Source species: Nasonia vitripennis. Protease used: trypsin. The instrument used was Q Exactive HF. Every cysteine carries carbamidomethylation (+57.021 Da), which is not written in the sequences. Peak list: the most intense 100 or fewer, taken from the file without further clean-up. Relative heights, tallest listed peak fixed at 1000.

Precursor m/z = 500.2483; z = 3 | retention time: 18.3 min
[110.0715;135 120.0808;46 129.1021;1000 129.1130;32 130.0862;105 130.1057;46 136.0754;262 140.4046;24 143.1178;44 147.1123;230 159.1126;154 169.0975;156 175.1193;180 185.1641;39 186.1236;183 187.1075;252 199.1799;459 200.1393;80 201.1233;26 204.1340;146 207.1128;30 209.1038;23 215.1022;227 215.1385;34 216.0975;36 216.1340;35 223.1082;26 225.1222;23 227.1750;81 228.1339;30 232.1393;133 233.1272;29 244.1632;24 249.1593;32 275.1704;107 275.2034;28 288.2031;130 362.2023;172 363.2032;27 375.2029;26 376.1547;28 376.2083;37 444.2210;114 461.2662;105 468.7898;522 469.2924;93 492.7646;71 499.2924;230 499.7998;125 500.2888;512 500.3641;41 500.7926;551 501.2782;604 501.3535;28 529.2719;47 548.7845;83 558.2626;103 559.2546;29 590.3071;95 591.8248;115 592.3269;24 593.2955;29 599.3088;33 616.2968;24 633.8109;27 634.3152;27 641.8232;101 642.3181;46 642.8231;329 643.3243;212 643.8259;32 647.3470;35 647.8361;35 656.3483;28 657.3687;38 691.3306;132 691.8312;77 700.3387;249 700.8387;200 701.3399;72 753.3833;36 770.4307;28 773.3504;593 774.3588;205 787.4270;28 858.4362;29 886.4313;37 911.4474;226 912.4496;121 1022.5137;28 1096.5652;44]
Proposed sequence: VDSTGKGTYEVSAGK (probable, 90%)
Formula: C63H103N17O25
Theoretical neutral mass: 1497.7311 Da
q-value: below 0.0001
Protein: Uncharacterized protein (A0A7M7LM08)
Protein positions: 461-475
Measured neutral mass: 1497.723 Da
Residues the ladder does not order: G5-K6, G7-T8
Peak assignments:
129.1021  y1-H2O
130.0862  y1-NH3
130.1057  y1-H2O+i
136.0754  Imm-Y
147.1123  y1
186.1236  y2-H2O
187.1075  a2
204.1340  y2
215.1022  b2
216.0975  int. SAG
275.1704  y3
362.2023  y4
363.2032  y4+i
461.2662  y5
548.7845  y11^2
590.3071  y6
599.3088  y12^2
642.8231  y13^2
643.3243  y13^2+i
643.8259  y13^2+2i
691.3306  y14-H2O^2
691.8312  y14-H2O^2+i
700.3387  y14^2
700.8387  y14^2+i
701.3399  y14^2+2i
753.3833  y7
911.4474  y9
912.4496  y9+i
1022.5137  y10-NH3
1096.5652  y11